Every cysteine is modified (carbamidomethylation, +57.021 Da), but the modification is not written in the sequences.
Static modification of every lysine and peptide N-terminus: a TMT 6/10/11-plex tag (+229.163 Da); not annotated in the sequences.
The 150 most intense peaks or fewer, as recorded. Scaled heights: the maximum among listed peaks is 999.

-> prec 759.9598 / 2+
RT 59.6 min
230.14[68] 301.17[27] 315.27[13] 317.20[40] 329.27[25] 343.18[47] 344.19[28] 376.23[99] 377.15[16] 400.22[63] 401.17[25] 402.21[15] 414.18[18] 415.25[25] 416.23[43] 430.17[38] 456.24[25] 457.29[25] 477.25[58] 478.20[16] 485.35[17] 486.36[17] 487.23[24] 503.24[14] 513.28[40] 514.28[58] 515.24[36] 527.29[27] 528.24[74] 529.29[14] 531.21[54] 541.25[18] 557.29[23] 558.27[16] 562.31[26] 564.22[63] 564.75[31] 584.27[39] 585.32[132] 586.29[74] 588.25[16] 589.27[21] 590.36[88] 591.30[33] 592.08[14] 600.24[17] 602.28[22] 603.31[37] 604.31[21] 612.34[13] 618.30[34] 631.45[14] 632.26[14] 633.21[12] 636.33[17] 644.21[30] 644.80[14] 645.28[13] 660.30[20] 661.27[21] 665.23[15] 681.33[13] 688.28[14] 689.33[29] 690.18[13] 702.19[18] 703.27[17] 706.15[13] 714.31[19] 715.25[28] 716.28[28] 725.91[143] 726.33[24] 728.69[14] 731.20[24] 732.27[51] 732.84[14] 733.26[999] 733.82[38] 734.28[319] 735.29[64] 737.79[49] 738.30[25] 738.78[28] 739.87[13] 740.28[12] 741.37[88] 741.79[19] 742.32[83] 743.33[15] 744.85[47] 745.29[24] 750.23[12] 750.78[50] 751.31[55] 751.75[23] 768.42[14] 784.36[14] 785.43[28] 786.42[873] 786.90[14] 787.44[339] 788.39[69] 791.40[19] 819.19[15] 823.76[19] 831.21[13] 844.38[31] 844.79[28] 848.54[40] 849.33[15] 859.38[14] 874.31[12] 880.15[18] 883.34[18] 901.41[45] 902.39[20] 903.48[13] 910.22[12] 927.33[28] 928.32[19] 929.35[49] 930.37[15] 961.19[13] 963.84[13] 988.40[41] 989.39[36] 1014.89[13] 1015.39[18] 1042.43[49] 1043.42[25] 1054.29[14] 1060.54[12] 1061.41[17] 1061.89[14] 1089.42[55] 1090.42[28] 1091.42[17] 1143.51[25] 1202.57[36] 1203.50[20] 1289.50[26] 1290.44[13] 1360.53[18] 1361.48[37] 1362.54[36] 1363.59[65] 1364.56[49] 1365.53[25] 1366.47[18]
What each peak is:
b(5) 733.26
y(5) 786.42
y(1) 376.23
y(3) 590.36
y(2) 477.25
b(7) 929.35
b(8) 1042.43
a(7) 901.41
b(1) 317.20
b(2) 430.17
y(9) 1202.57
a(4) 618.30
y(3) isotope 591.30
y(4) 689.33
b(5)-18 715.25
b(8) isotope 1043.42
b(9) 1143.51
y(9) isotope 1203.50
y(1) isotope 377.15
y(2) isotope 478.20
b(7) isotope 930.37
y(4) isotope 690.18
Shortlist:
  SLSESPVITK (fairly high)
  SLSSEPVITK (very low)
Modified residues: only the fixed ones
Elemental formula: C62[13C]8H121N13[15N]2O21
Error: -1.3 ppm
Share of listed intensity explained: 38%
Backbone bonds with an ion: 7 of 9
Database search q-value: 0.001
Protein: Bromodomain PHD finger transcription factor (BPTF, F1N3U7)
Observed mass: 1517.905 Da

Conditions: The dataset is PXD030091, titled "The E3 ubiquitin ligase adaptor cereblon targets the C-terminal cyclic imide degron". Organisms in this study: Homo sapiens and Bos taurus. Protease for the digest: trypsin. Mass spectrometer: Orbitrap Fusion Lumos. Fragmentation method: CID. The fragment scans are low resolution (about ±0.5 m/z).